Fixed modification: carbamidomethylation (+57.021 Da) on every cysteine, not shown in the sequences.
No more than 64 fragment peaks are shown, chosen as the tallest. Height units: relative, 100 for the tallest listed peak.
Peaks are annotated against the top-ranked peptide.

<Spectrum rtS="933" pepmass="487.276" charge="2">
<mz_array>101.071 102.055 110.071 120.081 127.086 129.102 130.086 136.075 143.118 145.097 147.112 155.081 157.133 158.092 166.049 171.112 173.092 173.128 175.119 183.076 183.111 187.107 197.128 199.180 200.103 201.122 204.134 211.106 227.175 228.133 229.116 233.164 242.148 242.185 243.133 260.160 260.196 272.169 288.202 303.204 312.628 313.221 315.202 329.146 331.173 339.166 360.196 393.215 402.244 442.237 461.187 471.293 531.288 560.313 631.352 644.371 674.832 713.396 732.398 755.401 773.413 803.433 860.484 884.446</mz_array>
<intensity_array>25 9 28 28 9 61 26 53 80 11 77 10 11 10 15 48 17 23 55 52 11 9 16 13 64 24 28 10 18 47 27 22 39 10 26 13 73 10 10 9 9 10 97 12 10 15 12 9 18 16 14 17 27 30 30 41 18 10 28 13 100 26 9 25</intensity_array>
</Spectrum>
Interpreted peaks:
- 175.119: y1 +R
- 360.196: y3 +QG
- 560.313: y5 +SL
- 631.352: y6 +A
- 732.398: y7 +T
- 803.433: y8 +A
- 171.112: b2 +GL
- 242.148: b3 +A
- 158.092: y1-NH3
- 393.215: y8-H2O^2+
- 143.118: a2
- 101.071: Imm-Q
Peptide call: GLATASLQGR
ID confidence: very high, 99%
Modifications: none; Theoretical neutral mass: 972.5352 Da; Bonds covered: 6 of 9; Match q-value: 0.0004; Stretches of unproven order: G1-L2, S6-L7, Q8-G9

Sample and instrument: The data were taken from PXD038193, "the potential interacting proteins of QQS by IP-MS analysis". Species sampled: Arabidopsis thaliana. Recorded for this sample: material: anthers; time: flower stage 12-15; genotype: wild type; extract: anti-FLAG immunoprecipitation. Protein cleavage by trypsin. The peptide ions were fragmented by HCD; the mass spectrometer was LTQ.